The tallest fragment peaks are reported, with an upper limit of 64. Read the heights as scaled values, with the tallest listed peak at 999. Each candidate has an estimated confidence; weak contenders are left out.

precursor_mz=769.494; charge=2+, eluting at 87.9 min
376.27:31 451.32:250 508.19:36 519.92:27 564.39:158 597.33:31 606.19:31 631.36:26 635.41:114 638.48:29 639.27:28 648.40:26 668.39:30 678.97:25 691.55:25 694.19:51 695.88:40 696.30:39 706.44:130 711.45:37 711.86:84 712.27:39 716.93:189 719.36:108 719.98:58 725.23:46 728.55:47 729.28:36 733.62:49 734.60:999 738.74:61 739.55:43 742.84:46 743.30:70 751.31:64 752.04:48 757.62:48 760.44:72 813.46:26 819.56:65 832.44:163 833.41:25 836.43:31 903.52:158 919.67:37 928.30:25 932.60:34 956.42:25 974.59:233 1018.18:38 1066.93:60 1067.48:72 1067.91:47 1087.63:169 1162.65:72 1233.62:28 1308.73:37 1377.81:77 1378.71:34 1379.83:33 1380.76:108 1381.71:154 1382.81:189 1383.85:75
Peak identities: y1 451.32, y2 564.39, y3 635.41, y4 706.44, y5 819.56, y6 932.60, y8 1162.65, b1 376.27, b4 719.36, b5 832.44, b6 903.52, b7 974.59, b8 1087.63, p-H2O++ 760.44, b5 13C 833.41
Top candidate: [+304.2071]-ATELLAAIK[+304.2071] (almost certain, 99%)
Elemental formula: C58[13C]14H126N12[15N]4O19
Monoisotopic mass: 1536.9736 Da
Matched intensity: 34%
Cleavages seen: 7 of 8
Protein match: Phosphomannomutase (KY5_5049c, A0A291QEX6)
Protein positions: 530-538
Measured neutral mass: 1536.973 Da
Order not shown by the fragments: T2-E3

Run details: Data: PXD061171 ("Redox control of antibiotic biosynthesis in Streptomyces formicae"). The origin of the sample is Streptomyces formicae. Sample details: material: whole-cell biomass; medium: SFM agar; time: 5 days growth. Cleavage enzyme: trypsin. Mass spectrometer: Orbitrap Eclipse. Fragmentation method: CID. Low-resolution MS/MS; allow 0.5 m/z on fragment masses.